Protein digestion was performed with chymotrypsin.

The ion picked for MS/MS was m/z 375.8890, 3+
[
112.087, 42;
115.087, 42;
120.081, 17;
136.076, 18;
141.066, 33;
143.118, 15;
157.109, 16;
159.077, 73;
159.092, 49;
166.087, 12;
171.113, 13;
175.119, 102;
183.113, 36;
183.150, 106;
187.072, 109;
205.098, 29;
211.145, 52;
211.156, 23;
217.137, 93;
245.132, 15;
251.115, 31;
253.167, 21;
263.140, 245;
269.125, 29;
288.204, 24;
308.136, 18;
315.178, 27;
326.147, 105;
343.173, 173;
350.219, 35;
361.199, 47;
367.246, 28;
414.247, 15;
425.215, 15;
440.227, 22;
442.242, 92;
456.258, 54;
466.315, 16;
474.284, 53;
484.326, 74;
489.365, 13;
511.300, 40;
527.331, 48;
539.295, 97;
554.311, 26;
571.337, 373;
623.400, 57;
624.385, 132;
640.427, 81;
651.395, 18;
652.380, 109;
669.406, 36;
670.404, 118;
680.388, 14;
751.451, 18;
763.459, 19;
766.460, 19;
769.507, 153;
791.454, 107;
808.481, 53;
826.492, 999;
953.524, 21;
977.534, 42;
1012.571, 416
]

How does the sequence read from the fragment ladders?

A precursor at m/z 375.8890 with charge 3+ means a neutral mass of 1124.645 Da.

Start at 19.018 (water plus a proton) and follow the y series from the C-terminus:
y1 205.098: +186.080 = W
y2 361.199: +156.101 = R
y3 474.284: +113.085 = L/I
y4 571.337: +97.053 = P
y5 670.404: +99.067 = V
y(n) 1012.571: +342.167 = possibly R + W (order not shown)
The last y ion falls 113.08 short of MH+, which corresponds to L/I

b ions: N-terminus first, starting mass one proton (1.007):
b2 171.113: +170.106 = possibly A + V, or G + L/I (order not shown)
b4 456.258: +285.145 = possibly E + R, or V + W (order not shown)
b6 652.380: +196.122 = possibly P + V (order not shown)
From the last b ion up to MH+ less water: 455.26 = residues not identified by this step

From b 171.113, y 1012.571 and the neutral mass: 57.02 = G

Sequence with mass gaps: LG<gap 285.145>VPLRW. Mass does not tell L from I, so L stands for either.

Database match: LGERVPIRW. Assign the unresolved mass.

The gap of 285.145 is ER, calculated 285.144.
The peptide's calculated mass is 1124.645 Da.

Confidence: 0.99
Annotation: y8+ 1012.57; y4+ 571.34; GER internal 343.17; a6+ 624.39; y5+ 670.40; GE internal 187.07; b6+ 652.38; PI-CO internal 183.15; GERV internal 442.24; GE-CO internal 159.08; b4+ 456.26; y3+ 474.28; PI internal 211.15; imm(W) 159.09; y2+ 361.20; imm(R-NH3) 112.09; y1+ 205.10; PIR internal 367.25; y4-NH3+ 554.31; RVPI internal 466.32; a2+ 143.12; b2+ 171.11